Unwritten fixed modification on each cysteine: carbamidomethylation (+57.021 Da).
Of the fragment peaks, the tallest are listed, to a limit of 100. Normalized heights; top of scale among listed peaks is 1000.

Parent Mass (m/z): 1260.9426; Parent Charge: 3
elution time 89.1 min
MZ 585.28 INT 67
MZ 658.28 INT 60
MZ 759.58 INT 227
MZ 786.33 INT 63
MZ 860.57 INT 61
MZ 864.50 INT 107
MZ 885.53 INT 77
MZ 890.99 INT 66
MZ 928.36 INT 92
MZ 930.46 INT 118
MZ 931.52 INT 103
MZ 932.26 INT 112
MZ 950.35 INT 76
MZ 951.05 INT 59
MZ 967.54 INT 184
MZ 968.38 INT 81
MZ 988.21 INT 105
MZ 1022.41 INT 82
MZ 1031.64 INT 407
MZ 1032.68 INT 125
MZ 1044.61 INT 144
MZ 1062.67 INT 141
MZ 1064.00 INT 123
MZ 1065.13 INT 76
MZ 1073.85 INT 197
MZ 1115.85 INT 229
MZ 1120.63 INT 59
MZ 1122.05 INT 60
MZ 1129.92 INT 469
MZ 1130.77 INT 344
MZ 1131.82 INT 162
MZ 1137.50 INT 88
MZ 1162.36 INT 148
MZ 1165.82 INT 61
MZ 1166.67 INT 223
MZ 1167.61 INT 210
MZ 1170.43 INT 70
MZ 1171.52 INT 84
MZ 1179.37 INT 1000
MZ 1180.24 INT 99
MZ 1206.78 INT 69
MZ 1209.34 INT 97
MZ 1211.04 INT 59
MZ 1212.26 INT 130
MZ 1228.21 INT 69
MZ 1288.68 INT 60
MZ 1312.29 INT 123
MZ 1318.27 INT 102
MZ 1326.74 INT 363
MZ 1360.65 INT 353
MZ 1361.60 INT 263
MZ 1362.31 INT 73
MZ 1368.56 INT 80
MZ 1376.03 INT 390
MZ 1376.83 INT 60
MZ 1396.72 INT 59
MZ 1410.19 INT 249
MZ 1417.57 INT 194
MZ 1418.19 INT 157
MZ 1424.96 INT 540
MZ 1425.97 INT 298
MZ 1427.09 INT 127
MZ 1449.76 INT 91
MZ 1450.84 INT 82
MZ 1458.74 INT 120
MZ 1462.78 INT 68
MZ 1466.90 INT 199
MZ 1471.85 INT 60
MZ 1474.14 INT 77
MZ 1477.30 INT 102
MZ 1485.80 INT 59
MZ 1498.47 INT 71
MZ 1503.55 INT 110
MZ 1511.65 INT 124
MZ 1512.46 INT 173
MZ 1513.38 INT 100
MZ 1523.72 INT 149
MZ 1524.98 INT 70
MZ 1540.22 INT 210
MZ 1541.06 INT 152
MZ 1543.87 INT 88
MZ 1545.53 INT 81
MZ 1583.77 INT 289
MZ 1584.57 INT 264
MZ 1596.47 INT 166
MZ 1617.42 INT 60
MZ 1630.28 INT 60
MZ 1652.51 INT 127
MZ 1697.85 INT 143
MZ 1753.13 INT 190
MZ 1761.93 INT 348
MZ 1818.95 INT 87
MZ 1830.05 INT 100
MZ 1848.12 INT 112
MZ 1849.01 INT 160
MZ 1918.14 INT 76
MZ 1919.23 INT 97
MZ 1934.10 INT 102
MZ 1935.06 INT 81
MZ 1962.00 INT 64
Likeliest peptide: YLSDHSFLVSQGDREQAPNLVYMVTGNPASDEIK, probability 90%
Mods: none; Precursor mass error: -1.1 ppm; Order not fixed by the main ion series: Y1-H5, F7-L8, S10-D13, R14-Q16, P18-L20, Y22-V24, G26-N27, P28-K34
Annotation:
1179.37,b21^2
1424.96,y13
1129.92,b20^2
1031.64,y10
1376.03,b24^2
1360.65,y25^2
1425.97,y13 iso1
1583.77,y29^2
1410.19,y26^2
759.58,y7
1166.67,y21^2
1540.22,y28^2
1417.57,b25-H2O^2
967.54,b17^2
1523.72,y14
1044.61,b9-H2O
1062.67,b9
1032.68,y10 iso1
930.46,y9
932.26,b16^2
1848.12,y17
1934.10,b17
1449.76,b13
1450.84,b13 iso1
1935.06,b17 iso1
1170.43,b21-H2O^2

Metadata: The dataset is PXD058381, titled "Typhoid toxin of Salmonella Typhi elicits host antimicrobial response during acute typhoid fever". The sample under study is from Homo sapiens. Sample conditions: material: blood plasma, immunodepleted of 14 abundant proteins. The protein sample was treated with trypsin for digestion. MS instrument: LTQ Orbitrap Elite | fragmentation: CID. MS2 resolution: low (0.5 m/z tolerance).